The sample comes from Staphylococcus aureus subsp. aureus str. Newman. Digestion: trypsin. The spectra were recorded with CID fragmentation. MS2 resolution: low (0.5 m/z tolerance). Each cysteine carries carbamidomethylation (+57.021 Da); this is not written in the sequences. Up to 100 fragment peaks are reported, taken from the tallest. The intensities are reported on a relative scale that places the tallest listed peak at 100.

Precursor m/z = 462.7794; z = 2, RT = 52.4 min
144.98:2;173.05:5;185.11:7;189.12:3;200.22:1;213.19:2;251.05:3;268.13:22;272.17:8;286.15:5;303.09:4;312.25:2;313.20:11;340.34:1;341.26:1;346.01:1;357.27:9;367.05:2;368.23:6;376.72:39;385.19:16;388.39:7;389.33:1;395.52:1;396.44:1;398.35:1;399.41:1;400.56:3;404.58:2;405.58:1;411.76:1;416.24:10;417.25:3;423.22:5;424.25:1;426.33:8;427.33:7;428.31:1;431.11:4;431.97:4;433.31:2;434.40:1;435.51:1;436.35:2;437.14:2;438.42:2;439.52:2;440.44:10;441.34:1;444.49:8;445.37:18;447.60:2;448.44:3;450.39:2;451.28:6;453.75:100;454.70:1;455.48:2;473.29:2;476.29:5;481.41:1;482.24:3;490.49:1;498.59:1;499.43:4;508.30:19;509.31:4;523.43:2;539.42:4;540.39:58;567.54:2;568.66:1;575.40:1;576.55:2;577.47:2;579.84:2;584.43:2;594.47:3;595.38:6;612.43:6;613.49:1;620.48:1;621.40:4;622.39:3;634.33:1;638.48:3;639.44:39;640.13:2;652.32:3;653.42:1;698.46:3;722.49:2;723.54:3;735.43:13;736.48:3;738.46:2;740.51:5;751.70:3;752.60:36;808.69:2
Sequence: ATLVNLQR[+10.0083]
Conf.: 0.99
Next best: nothing close
PTMs: a heavy SILAC label on R8; Monoisotopic mass: 923.5428 Da; Share of listed intensity explained: 64%; Bond coverage: 6 of 7; Source protein: Cell division protein SepF (sepF, A6QG89); Protein positions: 123-130; Taxon: Staphylococcus aureus; Observed mass: 923.544 Da; Order taken from the database: A1-T2
Matched peaks:
y1 185.11
y2 313.20
y3 426.33
y4 540.39
y5 639.44
y6 752.60
y6^2 376.72
b2 173.05
b3 286.15
b4 385.19
b5 499.43
b6 612.43
b7 740.51
y5-18 621.40
y6-17 735.43
b3-18 268.13
b5-17 482.24
b6-18 594.47
b6-17 595.38
b7-17 723.54
a4 357.27
precursor-18^2 453.75
b6 M+1 613.49
y6-17 M+1 736.48